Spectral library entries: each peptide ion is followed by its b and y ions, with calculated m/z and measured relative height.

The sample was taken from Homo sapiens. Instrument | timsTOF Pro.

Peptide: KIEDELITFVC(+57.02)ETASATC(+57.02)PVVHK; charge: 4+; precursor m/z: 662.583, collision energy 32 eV
383.240 (86%) [y3]; 579.361 (59%) [y5]; 585.800 (100%) [y11²⁺]; 615.298 (53%) [b5]; 728.383 (51%) [b6]; 730.337 (67%) [y13²⁺];
840.440 (91%) [y7]; 841.467 (48%) [b7]; 903.929 (86%) [y16²⁺]; 911.477 (32%) [y8]; 942.514 (46%) [b8]; 998.509 (73%) [y9];
1069.546 (64%) [y10]; 1083.508 (33%) [b19²⁺]; 1170.594 (54%) [y11]

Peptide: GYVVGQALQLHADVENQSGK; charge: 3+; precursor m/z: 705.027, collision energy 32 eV
320.160 (98%) [b3]; 533.268 (73%) [y5]; 662.310 (100%) [y6]; 719.868 (57%) [y13²⁺]; 755.386 (56%) [y14²⁺]; 761.379 (33%) [y7];
847.926 (71%) [y16²⁺]; 847.928 (77%) [b16²⁺]; 897.461 (73%) [y17²⁺]; 947.443 (10%) [y9]; 983.984 (99%) [b19²⁺]; 1084.502 (49%) [y10]

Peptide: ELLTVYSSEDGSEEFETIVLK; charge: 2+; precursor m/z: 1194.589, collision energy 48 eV
356.218 (85%) [b3]; 457.266 (39%) [b4]; 556.334 (50%) [b5]; 702.440 (52%) [y6]; 719.397 (100%) [b6]; 806.429 (29%) [b7];
978.551 (22%) [y8]; 1194.552 (78%) [b11]; 1194.625 (57%) [y10]

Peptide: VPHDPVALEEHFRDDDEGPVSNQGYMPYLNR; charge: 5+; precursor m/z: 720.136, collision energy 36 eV
334.187 (61%) [b3]; 402.246 (52%) [y3]; 507.247 (61%) [y8²⁺]; 544.275 (45%) [b10²⁺]; 565.309 (43%) [y4]; 645.336 (44%) [b6];
662.362 (100%) [y5]; 716.373 (67%) [b7]; 764.389 (61%) [b13²⁺]; 793.403 (40%) [y6]; 879.416 (45%) [b15²⁺]; 956.466 (44%) [y7];
1013.487 (36%) [y8]; 1029.961 (60%) [b18²⁺]; 1128.022 (34%) [b20²⁺]; 1171.538 (71%) [b21²⁺]

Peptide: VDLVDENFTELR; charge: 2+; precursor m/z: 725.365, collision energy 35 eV
288.203 (44%) [y2]; 328.187 (93%) [b3]; 518.293 (61%) [y4]; 671.325 (52%) [b6]; 779.405 (48%) [y6]; 908.447 (56%) [y7];
1023.474 (68%) [y8]; 1122.543 (69%) [y9]; 1235.627 (100%) [y10]; 1350.654 (50%) [y11]

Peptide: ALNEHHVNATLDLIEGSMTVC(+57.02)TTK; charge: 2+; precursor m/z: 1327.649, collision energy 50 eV
509.239 (57%) [y4]; 608.307 (74%) [y5]; 986.480 (64%) [b9]; 1087.528 (45%) [b10]; 1200.612 (51%) [b11]; 1315.639 (50%) [b12];
1428.723 (100%) [b13]

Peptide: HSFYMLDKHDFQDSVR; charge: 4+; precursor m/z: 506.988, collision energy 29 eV
274.187 (59%) [y2]; 361.219 (61%) [y3]; 372.167 (100%) [b3]; 476.246 (78%) [y4]; 502.233 (95%) [y8²⁺]; 535.230 (73%) [b4];
604.305 (8%) [y5]; 637.785 (95%) [b10²⁺]; 666.270 (52%) [b5]; 680.336 (78%) [y11²⁺]; 745.856 (96%) [y12²⁺]; 751.373 (58%) [y6];
866.400 (65%) [y7]; 1003.459 (70%) [y8]; 1022.476 (54%) [b8]

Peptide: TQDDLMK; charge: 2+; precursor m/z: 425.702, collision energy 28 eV
278.153 (100%) [y2]; 460.167 (69%) [b4]; 506.264 (59%) [y4]; 621.291 (55%) [y5]; 749.350 (66%) [y6]